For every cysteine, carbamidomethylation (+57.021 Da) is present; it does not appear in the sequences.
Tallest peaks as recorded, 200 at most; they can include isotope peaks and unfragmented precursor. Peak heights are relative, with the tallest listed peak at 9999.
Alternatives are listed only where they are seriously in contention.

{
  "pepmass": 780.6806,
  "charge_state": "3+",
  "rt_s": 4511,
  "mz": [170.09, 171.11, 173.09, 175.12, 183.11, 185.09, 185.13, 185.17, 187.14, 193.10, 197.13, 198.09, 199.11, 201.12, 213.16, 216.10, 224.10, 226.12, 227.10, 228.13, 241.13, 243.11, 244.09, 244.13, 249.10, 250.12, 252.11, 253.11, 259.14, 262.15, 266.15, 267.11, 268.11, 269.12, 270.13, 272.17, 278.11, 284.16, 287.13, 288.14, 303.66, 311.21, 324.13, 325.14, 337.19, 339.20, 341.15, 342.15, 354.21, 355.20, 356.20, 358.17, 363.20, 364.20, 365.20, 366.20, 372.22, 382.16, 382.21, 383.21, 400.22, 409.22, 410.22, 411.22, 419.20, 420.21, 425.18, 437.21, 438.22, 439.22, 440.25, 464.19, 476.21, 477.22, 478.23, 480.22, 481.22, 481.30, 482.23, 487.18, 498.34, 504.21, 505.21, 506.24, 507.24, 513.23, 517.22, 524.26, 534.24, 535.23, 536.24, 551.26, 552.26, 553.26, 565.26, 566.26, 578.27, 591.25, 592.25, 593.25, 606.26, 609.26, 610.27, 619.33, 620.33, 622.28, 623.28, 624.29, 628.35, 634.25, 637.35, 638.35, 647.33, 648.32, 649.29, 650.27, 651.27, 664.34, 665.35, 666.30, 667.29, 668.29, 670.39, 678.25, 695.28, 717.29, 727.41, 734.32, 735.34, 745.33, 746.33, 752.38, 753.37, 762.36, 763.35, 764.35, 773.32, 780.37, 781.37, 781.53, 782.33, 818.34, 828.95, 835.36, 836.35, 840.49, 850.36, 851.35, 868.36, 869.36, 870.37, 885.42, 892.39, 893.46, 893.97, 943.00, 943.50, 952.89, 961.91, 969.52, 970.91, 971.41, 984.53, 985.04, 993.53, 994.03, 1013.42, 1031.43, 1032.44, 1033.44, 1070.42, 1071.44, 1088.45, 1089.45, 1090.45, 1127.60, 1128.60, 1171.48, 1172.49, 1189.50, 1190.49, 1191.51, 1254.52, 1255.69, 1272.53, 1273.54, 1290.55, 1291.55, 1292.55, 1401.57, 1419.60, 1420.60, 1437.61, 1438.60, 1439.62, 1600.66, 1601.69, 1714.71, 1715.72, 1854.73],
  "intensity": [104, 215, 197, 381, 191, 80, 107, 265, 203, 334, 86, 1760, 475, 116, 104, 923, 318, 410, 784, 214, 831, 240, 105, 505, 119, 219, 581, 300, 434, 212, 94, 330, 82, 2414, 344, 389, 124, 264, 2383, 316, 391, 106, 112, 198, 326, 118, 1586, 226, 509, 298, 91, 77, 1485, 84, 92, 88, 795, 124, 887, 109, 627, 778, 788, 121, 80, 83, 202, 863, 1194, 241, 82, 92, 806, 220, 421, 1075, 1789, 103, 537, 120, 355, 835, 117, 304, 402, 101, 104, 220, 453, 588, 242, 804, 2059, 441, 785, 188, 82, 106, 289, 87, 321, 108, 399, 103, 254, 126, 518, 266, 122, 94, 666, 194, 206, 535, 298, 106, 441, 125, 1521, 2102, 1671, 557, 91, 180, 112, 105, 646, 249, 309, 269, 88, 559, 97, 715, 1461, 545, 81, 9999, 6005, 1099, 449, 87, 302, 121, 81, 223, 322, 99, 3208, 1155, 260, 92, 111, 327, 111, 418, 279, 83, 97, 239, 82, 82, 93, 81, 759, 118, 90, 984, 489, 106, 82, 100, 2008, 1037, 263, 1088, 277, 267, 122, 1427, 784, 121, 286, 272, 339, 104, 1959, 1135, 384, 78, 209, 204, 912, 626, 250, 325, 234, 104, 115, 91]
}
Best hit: GGTAIPENYFTTGYSDTSDTSR - high
Mods: none
Theoretical neutral mass: 2339.0190 Da
Bonds covered: 16 of 21
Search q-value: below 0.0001
Neutral mass: 2339.020 Da
Assigned peaks: 868.36 = y8; 269.12 = b4-H2O; 287.13 = b4; 666.30 = y6; 1088.45 = y10; 1290.55 = y12; 198.09 = b3-H2O; 341.15 = internal-PEN; 363.20 = y3; 1189.50 = y11; 869.36 = y8 M+1; 1291.55 = y12 M+1; 1089.45 = y10 M+1; 1031.43 = y9; 216.10 = b3; 1437.61 = y13; 382.21 = b5-H2O; 504.21 = internal-PENY; 372.22 = a5; 565.26 = y5; 1190.49 = y11 M+1; 400.22 = b5; 1438.60 = y13 M+1; 651.27 = internal-PENYF; 259.14 = a4; 478.23 = y4; 1292.55 = y12 M+2; 175.12 = y1; 270.13 = b4-H2O M+1; 1272.53 = y12-H2O; 850.36 = y8-H2O; 288.14 = b4 M+1; 1171.48 = y11-H2O; 1090.45 = y10 M+2; 870.37 = y8 M+2; 342.15 = internal-PEN M+1; 262.15 = y2; 1419.60 = y13-H2O; 1420.60 = y13-H2O M+1; 425.18 = internal-NYF; 566.26 = y5 M+1; 1172.49 = y11-H2O M+1; 411.22 = internal-AIPE; 1191.51 = y11 M+2; 505.21 = internal-PENY M+1; 1715.72 = y15 M+1; 383.21 = b5-H2O M+1; 1714.71 = y15; 513.23 = internal-YFTT; 961.91 = y17-H2O^2; 1013.42 = y9-H2O; 364.20 = y3 M+1; 971.41 = y17^2 M+1; 970.91 = y17^2

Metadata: Sample source (organism): Streptococcus mutans serotype C. Recorded for this sample: material: cytoplasmic membrane; medium: Terleckyj defined medium; genotype: wild type. The enzyme used for digestion was trypsin. Measured on Q Exactive HF.